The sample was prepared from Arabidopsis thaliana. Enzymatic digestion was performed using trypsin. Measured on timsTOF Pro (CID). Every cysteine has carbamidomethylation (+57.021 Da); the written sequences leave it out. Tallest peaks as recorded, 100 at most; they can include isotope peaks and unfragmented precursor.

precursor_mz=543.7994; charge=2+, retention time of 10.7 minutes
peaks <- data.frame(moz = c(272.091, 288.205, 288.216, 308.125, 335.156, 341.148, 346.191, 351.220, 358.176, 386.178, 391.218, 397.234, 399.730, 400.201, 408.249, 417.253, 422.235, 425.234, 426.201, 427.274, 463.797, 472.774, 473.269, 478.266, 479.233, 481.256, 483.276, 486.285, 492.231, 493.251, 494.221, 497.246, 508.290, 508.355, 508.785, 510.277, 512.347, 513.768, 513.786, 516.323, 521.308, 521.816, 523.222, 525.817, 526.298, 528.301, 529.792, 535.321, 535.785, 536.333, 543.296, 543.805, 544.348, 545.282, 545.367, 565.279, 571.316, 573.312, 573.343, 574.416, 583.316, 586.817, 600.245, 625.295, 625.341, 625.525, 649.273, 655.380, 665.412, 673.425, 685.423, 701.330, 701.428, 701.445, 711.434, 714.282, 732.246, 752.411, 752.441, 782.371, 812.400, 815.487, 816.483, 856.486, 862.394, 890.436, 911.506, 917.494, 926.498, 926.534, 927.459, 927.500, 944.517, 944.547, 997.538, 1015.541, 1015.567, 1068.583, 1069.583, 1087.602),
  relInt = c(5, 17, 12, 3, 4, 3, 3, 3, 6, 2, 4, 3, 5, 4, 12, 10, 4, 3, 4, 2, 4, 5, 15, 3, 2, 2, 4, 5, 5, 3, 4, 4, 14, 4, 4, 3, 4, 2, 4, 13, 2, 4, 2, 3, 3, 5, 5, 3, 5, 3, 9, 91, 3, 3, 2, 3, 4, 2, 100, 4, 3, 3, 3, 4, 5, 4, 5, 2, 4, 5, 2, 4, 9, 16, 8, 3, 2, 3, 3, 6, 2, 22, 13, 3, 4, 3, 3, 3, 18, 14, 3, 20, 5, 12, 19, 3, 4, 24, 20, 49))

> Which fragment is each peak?
y2 +IR: 288.205
y3 +E: 417.253
y4 +V: 516.323
y5 +G: 573.343
y6 +K: 701.428
y6++: 351.220
y7 +N: 815.487
y7++: 408.249
y8 +E: 944.517
y8++: 472.774
y9 +A: 1015.541
y9++: 508.290
b4: 386.178
b8++: 400.201
y7-NH3++: 399.730
y8-H2O: 926.498
y8-NH3: 927.500
y9-H2O: 997.538
b5-NH3: 497.246
b8-NH3: 782.371
a4: 358.176
parent++: 543.805
y7 13C: 816.483

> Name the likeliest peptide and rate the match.
AAENKGVEIR
Assignment confidence: very high

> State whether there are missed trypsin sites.
1, on the C-terminal side of K5.

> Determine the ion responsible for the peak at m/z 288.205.
What appears at m/z 288.205 is y2, namely the last 2 residues (IR), charge 1+.

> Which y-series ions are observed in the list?
y2, y3, y4, y5, y6, y7, y8 and y9.